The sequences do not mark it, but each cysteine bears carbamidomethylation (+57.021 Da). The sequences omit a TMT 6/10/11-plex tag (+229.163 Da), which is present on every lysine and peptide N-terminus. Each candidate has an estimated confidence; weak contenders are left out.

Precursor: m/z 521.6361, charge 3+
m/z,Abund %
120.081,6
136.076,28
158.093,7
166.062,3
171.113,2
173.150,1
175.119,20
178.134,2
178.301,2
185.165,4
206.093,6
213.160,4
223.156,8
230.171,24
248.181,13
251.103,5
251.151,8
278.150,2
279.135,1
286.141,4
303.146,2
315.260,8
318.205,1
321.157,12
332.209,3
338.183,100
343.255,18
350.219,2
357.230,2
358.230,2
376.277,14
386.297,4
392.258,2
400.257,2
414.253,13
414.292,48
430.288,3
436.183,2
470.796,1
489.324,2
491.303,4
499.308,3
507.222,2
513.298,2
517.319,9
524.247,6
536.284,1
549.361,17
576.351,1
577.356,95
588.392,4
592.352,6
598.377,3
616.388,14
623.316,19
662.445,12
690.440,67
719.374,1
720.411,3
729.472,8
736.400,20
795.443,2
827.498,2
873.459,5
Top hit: IAYIHLVADYR
Estimated confidence: firm
PTMs: only the fixed ones
Molecular formula: C71[13C]4H116N17[15N]O18
Calculated mass: 1561.8820 Da
Share of listed intensity explained: 81%
Backbone bonds with an ion: 9 of 10
Protein match: Ubiquitin-protein ligase E3C (Ube3c, Q80U95)
Location: 917-927
Precursor neutral mass: 1561.886 Da
Residues the ladder does not order: A8-D9
Peaks accounted for:
| m/z | ion |
|---|---|
| 136.076 | immonium Y |
| 158.093 | y1-NH3 |
| 171.113 | int. VA |
| 175.119 | y1 |
| 185.165 | int. LV-CO |
| 213.160 | int. LV |
| 223.156 | int. IH-CO |
| 230.171 | intact tag |
| 251.151 | int. IH |
| 286.141 | int. VAD |
| 315.260 | a1 |
| 321.157 | y2-NH3 |
| 338.183 | y2 |
| 343.255 | b1 |
| 350.219 | int. HLV |
| 386.297 | a2 |
| 414.253 | b5 2+ |
| 414.292 | b2 |
| 436.183 | y3-NH3 |
| 470.796 | b6 2+ |
| 507.222 | y4-NH3 |
| 524.247 | y4 |
| 549.361 | a3 |
| 577.356 | b3 |
| 623.316 | y5 |
| 662.445 | a4 |
| 690.440 | b4 |
| 719.374 | y6-NH3 |
| 736.400 | y6 |
| 827.498 | b5 |
| 873.459 | y7 |

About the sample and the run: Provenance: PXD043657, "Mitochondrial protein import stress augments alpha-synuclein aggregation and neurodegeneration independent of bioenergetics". Sample from Mus musculus. Conditions of this sample: material: spinal cord, Triton X-100 insoluble fraction; extract: 0.5% Triton X-100 insoluble fraction. Enzyme: trypsin. Source instrument: Orbitrap Fusion Lumos.